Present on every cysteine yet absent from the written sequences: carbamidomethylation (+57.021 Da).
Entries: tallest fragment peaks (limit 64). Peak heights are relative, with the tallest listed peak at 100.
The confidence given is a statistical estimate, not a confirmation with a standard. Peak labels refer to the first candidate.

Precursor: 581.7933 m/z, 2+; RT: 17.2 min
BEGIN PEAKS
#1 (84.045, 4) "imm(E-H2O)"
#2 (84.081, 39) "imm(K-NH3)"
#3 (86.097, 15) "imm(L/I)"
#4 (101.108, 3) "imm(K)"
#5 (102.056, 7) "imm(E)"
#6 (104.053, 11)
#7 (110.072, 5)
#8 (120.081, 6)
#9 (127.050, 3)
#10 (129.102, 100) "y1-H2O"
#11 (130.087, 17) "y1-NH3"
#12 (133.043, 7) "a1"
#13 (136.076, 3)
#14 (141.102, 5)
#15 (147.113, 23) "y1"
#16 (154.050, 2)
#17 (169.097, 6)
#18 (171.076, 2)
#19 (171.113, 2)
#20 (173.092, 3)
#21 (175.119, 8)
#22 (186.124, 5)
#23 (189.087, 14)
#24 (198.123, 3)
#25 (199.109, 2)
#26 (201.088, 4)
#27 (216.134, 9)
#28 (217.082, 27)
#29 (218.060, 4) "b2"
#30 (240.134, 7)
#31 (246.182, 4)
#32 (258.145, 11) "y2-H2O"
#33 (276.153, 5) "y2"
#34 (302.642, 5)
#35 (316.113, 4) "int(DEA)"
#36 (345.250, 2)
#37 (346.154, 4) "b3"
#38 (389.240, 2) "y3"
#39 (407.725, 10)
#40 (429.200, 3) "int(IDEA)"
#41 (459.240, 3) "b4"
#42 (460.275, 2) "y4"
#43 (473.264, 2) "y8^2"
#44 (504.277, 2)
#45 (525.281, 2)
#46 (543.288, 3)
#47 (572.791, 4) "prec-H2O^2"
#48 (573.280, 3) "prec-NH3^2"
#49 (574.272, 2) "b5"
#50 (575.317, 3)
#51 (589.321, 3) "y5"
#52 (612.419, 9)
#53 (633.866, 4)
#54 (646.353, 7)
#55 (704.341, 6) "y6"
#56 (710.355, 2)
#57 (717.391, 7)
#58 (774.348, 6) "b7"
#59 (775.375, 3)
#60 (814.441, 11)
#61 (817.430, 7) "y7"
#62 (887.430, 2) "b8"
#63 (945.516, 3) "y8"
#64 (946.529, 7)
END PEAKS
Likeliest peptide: CGKIDEALEK
How sure: 0.99
Molecular formula: C48H83N13O18S | Calculated monoisotopic mass: 1161.5700 Da | Mass error: +1.8 ppm | Intensity explained: 58% | Backbone bonds with an ion: 8 of 9 | Species: Echinococcus multilocularis | Measured neutral mass: 1161.572 Da | Stretches of unproven order: C1-G2

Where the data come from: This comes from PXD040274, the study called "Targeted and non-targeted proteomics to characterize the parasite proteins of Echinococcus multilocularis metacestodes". Species of origin: Echinococcus multilocularis. Experimental condition: material: metacestode vesicle tissue; method: nanoLC C18, Q Exactive, data-dependent label-free. Proteolysis was carried out with trypsin. Method used for fragmentation: HCD.